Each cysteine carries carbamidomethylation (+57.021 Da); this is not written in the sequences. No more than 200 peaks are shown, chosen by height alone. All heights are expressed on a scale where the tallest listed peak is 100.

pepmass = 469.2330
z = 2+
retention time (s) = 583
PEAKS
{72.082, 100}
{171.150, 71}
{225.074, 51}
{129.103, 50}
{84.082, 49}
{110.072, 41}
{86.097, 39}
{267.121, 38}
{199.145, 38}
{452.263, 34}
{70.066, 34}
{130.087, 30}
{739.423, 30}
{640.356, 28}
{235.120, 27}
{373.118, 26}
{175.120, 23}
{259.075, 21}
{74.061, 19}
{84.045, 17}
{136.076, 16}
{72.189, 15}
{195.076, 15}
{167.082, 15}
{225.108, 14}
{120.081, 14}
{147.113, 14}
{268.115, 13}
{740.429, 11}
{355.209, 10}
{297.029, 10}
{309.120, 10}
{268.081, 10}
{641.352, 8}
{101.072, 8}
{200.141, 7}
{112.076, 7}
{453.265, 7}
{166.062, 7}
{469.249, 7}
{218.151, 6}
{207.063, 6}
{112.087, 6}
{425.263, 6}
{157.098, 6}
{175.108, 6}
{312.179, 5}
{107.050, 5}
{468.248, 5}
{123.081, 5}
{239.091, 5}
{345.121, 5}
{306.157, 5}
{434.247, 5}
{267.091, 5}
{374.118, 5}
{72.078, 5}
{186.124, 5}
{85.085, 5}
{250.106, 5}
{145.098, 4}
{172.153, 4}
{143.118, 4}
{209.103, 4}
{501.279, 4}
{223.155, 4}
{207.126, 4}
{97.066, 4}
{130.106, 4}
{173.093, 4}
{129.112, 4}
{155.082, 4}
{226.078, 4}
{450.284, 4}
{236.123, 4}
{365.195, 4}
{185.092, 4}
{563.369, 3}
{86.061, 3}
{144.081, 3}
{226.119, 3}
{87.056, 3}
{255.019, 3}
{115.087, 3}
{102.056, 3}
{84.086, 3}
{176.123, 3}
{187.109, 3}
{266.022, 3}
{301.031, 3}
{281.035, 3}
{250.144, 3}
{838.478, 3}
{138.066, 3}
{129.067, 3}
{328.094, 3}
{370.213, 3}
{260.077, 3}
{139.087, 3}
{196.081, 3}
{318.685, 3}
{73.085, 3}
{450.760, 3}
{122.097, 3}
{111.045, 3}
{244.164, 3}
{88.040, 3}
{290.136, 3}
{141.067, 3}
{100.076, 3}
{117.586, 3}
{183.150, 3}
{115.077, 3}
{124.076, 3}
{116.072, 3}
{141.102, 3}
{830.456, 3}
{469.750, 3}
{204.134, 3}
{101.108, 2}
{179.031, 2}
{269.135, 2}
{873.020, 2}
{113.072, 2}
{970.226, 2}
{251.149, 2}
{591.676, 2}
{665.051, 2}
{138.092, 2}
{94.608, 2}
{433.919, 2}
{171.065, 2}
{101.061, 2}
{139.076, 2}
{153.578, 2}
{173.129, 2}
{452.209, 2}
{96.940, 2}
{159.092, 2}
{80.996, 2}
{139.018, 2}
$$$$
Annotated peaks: 147.113 = y1 +K | 218.151 = y2 +A | 355.209 = y3 +H | 452.263 = y4 +P | 259.075 = b2 +(pyro)-QM(ox) | 373.118 = b3 +N | 129.103 = y1-H2O | 130.087 = y1-NH3 | 200.141 = y2-H2O | 195.076 = b2-CH4SO | 309.120 = b3-CH4SO | 84.045 = a1 | 345.121 = a3 | 306.157 = int. PHA | 70.066 = imm. P | 84.082 = imm. K-NH3 | 86.097 = imm. L/I | 87.056 = imm. N | 101.072 = imm. Q | 101.108 = imm. K | 110.072 = imm. H | 85.085 = imm. K-NH3 M+1 | 130.106 = y1-H2O M+1 | 196.081 = b2-CH4SO M+1 | 260.077 = b2 M+1 | 374.118 = b3 M+1 | 453.265 = y4 M+1
Candidates:
1) (pyro)-QM(ox)NLPHAK - 99%
Matched intensity: 34%; Bond coverage: 6 of 7; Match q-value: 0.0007; From protein: Outer membrane lipoprotein BamD-like domain-containing protein (NITMOv2_4838, A0A0K2GJT9); Position in protein: 38-45; Neutral mass: 936.451 Da; Residues the ladder does not order: Q1-M2

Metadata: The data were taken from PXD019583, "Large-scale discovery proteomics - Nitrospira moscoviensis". Source species: Nitrospira moscoviensis. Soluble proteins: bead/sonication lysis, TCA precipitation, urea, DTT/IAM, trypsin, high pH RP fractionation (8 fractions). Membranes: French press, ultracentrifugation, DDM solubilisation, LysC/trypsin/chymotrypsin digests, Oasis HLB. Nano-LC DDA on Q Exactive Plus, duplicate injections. Sample conditions: strain: M-1; genome: NZ_CP011801.1; material: cells; medium: NOB mineral salts medium with nitrite; setting: membrane bioreactor, steady state; extract: membrane protein fraction (DDM solubilised). enzyme=trypsin.